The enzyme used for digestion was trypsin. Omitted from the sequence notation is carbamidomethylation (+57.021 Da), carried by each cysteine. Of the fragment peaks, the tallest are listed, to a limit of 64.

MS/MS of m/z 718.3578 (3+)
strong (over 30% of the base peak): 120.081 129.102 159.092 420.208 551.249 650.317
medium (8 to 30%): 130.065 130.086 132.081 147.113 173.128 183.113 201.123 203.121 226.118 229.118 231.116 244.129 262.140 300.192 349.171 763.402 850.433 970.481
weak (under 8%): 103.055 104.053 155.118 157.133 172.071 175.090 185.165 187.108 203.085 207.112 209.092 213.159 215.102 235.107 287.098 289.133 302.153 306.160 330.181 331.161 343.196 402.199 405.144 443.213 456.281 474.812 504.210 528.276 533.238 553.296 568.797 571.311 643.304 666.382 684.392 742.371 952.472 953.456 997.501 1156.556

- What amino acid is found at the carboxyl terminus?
  Lysine [K].

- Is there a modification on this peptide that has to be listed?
  Negative.

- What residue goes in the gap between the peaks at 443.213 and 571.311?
  The spacing of 128.098 matches lysine (K), whose residue mass is 128.095.

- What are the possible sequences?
  LDVDKLNGDWFSIVMASDK, 0.99

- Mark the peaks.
  m/z 120.08: immonium F
m/z 159.09: immonium W
m/z 129.10: y1-H2O
m/z 551.25: y5
m/z 650.32: y6
m/z 420.21: y4
m/z 201.12: a2
m/z 349.17: y3
m/z 850.43: y8
m/z 229.12: b2
m/z 147.11: y1
m/z 262.14: y2
m/z 300.19: a3
m/z 244.13: y2-H2O
m/z 970.48: b9
m/z 763.40: y7
m/z 130.09: y1-NH3
m/z 231.12: internal VM
m/z 203.12: internal VM-CO
m/z 997.50: y9
m/z 203.09: internal MA
m/z 684.39: b6
m/z 402.20: y4-H2O
m/z 213.16: internal IV
m/z 666.38: b6-H2O
m/z 571.31: b5
m/z 104.05: immonium M
m/z 187.11: internal DV-CO
m/z 215.10: internal DV
m/z 331.16: y3-H2O
m/z 207.11: internal FS-CO
m/z 405.14: internal MASD
m/z 235.11: internal FS
m/z 302.15: internal VMA
m/z 185.17: internal IV-CO
m/z 175.09: y3++
m/z 953.46: b9-NH3
m/z 533.24: y5-H2O
m/z 287.10: internal NGD
m/z 456.28: internal VDKL
m/z 343.20: internal VDK
m/z 952.47: b9-H2O
m/z 172.07: internal NG
m/z 553.30: b5-H2O
m/z 443.21: b4
m/z 1156.56: b10

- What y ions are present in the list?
  y1, y2, y3, y4, y5, y6, y7, y8 and y9.

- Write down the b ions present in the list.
  b2, b4, b5, b6, b9 and b10.